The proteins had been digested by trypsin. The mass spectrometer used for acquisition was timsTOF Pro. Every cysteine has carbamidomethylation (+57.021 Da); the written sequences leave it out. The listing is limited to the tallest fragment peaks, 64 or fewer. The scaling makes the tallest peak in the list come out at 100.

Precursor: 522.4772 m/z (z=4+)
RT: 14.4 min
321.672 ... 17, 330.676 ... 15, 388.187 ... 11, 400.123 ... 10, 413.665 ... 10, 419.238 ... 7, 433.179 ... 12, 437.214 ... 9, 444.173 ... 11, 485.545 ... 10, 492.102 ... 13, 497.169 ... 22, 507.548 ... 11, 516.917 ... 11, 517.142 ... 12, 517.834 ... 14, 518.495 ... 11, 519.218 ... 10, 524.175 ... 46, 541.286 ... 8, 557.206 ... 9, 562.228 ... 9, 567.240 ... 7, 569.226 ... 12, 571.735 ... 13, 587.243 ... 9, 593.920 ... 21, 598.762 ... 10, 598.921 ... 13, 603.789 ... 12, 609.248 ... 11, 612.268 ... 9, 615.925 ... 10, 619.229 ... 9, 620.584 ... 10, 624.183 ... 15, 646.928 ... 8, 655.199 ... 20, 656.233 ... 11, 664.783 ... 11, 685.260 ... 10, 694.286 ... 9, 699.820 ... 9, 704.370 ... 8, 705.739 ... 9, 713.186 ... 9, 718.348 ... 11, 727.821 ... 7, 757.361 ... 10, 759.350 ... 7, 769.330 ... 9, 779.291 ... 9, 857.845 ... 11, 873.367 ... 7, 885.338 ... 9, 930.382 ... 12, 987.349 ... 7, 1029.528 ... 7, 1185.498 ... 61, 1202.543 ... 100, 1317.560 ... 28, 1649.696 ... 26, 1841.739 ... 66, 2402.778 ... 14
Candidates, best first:
1) DLQEM(ox)HDPSQDDEREAR | 0.90
PTMs: oxidation on M5 | Precursor mass error: +6.7 ppm | Backbone bonds with an ion: 6 of 16 | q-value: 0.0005
Identified fragments:
* 330.676 = y5²⁺
* 388.187 = y6²⁺
* 1202.543 = y10
* 1317.560 = y11
* 727.821 = y12²⁺
* 485.545 = y12³⁺
* 885.338 = b7
* 1841.739 = b15
* 321.672 = y5-H2O²⁺
* 757.361 = y6-H2O
* 873.367 = y7-NH3
* 1185.498 = y10-NH3